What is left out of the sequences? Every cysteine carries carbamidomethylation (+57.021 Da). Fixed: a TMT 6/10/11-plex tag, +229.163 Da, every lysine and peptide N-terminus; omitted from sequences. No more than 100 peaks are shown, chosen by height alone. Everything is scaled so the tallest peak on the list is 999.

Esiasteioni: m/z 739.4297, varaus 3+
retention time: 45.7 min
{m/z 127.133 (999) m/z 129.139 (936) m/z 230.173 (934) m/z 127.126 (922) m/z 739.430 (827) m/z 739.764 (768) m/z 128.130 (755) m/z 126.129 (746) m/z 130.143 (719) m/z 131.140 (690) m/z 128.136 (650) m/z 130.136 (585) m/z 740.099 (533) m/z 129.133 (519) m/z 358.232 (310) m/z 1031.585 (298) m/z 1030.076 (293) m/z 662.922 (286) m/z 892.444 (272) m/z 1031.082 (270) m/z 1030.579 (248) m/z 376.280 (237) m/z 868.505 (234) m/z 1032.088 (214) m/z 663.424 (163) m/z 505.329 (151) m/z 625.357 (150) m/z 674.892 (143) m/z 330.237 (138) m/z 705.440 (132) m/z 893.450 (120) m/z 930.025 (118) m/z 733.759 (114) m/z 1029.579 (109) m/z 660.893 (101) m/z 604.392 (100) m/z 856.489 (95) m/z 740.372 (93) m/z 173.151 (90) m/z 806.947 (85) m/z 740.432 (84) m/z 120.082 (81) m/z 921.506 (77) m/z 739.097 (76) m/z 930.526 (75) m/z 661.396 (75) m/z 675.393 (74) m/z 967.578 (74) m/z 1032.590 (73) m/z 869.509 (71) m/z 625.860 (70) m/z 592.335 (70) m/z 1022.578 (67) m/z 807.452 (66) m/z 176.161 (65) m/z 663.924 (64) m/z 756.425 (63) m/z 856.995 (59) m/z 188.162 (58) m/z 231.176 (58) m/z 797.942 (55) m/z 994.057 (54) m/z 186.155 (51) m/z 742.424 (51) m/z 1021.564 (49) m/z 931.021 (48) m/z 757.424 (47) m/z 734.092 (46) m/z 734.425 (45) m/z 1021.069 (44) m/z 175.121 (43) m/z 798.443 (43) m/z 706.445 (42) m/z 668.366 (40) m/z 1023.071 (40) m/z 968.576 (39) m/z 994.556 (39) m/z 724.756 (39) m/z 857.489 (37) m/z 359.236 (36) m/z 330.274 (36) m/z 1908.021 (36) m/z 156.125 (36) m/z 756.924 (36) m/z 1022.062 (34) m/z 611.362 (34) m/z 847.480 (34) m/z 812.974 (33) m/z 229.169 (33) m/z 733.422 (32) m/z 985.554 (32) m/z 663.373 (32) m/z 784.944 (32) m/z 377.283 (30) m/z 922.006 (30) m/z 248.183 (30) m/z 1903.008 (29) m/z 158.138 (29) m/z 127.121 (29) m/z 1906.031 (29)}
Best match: QFSANDKVYTVEK
Assignment confidence: very strong, 99%
Mods: only the fixed ones; Precursor mass error: +9.7 ppm; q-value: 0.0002; Residues the ladder does not order: F2-S3, N5-D6
Peak labels: 120.082: immonium F | 126.129: reporter ion | 127.121: reporter ion | 127.126: reporter ion | 127.133: reporter ion | 128.130: reporter ion | 128.136: reporter ion | 129.133: reporter ion | 129.139: reporter ion | 130.136: reporter ion | 130.143: reporter ion | 131.140: reporter ion | 230.173: intact tag | 231.176: intact tag M+1 | 330.237: a1 | 358.232: b1 | 359.236: b1 M+1 | 376.280: y1 | 377.283: y1 M+1 | 592.335: b3 | 604.392: y3 | 625.357: b7++ | 625.860: b7++ M+1 | 662.922: y7++ | 663.373: b4 | 663.424: y7++ M+1 | 663.924: y7++ M+2 | 674.892: b8++ | 675.393: b8++ M+1 | 705.440: y4 | 706.445: y4 M+1 | 733.422: precursor-H2O+++ | 733.759: precursor-NH3+++ | 734.092: precursor-NH3+++ M+1 | 734.425: precursor-NH3+++ M+2 | 739.430: precursor+++ | 739.764: precursor+++ M+1 | 740.099: precursor+++ M+2 | 740.432: precursor+++ M+3 | 756.425: b9++ | 756.924: b9++ M+1 | 757.424: b9++ M+2 | 797.942: b10-H2O++ | 798.443: b10-H2O++ M+1 | 806.947: b10++ | 807.452: b10++ M+1 | 812.974: y10++ | 847.480: b11-H2O++ | 856.489: b11++ | 856.995: b11++ M+1 | 857.489: b11++ M+2 | 868.505: y5 | 869.509: y5 M+1 | 892.444: b6 | 893.450: b6 M+1 | 921.506: y12-NH3++ | 922.006: y12-NH3++ M+1 | 930.025: y12++ | 930.526: y12++ M+1 | 931.021: y12++ M+2 | 967.578: y6 | 968.576: y6 M+1

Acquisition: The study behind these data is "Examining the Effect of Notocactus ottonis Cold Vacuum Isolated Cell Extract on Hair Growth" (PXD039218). Recorded for this sample: organism: Mus musculus; material: skin; treatment: vehicle (propylene glycol, ethanol, water); time: 1 week; fraction: 4. Proteolysis was carried out with trypsin. Acquisition details: instrument Q Exactive, fragmentation HCD.